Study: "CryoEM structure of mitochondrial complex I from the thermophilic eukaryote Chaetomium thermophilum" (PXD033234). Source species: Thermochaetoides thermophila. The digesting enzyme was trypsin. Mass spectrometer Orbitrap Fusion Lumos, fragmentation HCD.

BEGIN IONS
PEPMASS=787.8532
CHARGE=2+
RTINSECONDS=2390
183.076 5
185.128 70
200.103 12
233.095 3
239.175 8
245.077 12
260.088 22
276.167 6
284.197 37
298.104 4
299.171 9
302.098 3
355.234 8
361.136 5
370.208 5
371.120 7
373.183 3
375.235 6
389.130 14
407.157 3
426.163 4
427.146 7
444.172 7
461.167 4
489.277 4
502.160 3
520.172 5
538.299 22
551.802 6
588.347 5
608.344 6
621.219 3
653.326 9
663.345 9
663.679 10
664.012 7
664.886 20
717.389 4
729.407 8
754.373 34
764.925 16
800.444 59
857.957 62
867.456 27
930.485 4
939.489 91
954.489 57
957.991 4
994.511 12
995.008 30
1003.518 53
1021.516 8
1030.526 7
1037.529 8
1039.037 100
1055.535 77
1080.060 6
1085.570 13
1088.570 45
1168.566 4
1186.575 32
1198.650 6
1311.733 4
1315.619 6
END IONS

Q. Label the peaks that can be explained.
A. [(276.17, "y2 +TR"), (375.24, "y3 +V"), (538.30, "y4 +Y"), (653.33, "y5 +D"), (754.37, "y6 +T"), (867.46, "y7 +L"), (954.49, "y8 +S"), (1055.54, "y9 +T"), (1186.58, "y10 +M"), (1315.62, "y11 +E"), (260.09, "b3 +SGD"), (389.13, "b4 +E"), (520.17, "b5 +M"), (621.22, "b6 +T"), (1037.53, "y9-H2O"), (1168.57, "y10-H2O"), (371.12, "b4-H2O"), (502.16, "b5-H2O"), (361.14, "a4"), (302.10, "int(GDE)")]

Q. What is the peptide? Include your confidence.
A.
* SGDEMTSLTDYVTR [confident, 99%]
Probable co-eluting peptide: AIVAQYDAAELITQREVVSQR [z=3] - b2 185.13, b3 284.20, b4 355.23, y4 489.28, y5 588.35, y6 717.39